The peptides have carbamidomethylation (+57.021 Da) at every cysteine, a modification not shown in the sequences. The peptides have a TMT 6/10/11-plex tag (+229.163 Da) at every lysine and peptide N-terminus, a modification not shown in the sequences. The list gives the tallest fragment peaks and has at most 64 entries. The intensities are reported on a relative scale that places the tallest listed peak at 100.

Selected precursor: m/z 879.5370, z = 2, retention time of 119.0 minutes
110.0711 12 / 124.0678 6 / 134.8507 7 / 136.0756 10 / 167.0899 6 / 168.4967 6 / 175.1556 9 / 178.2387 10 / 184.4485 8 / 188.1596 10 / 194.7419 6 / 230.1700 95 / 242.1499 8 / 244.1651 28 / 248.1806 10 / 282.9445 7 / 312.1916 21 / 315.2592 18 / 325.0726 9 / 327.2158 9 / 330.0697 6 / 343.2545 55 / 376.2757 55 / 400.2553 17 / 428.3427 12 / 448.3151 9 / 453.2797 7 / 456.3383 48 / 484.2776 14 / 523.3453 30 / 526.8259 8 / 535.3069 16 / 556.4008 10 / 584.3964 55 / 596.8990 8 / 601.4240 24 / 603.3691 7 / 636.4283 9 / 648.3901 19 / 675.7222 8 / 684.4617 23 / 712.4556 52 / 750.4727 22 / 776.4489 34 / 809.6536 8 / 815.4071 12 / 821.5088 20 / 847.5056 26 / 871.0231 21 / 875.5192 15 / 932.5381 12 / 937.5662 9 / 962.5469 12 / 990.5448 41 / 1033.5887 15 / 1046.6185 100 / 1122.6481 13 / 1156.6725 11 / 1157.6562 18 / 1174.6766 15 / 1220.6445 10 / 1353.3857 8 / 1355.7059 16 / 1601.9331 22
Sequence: LLQQPQAGGIFK
Estimated confidence: 0.99
Next best: n/a
Mods: only the fixed ones
Mass error: -0.6 ppm
Explained intensity: 56%
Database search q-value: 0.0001
From protein: Regucalcin (RGN, A0ABI7W8U4)
Protein positions: 358-369
Species: Felis catus
Matched peaks:
y8: 1046.6185
cleaved tag: 230.1700
b3: 584.3964
y1: 376.2757
b1: 343.2545
b4: 712.4556
b2: 456.3383
y2: 523.3453
a4: 684.4617
y5: 750.4727
prec-NH3++: 871.0231
y6: 821.5088
a1: 315.2592
y9-NH3: 1157.6562
y9: 1174.6766
b9: 1122.6481
y7-NH3: 932.5381
a2: 428.3427
a3: 556.4008
y3: 636.4283
b6: 937.5662
int(LQ): 242.1499

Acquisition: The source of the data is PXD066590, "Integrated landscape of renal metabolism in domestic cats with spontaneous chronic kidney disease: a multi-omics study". The biological material was derived from Felis catus. Sample conditions: material: kidney medulla. The proteins had been digested by trypsin. Acquired on Orbitrap Fusion Lumos.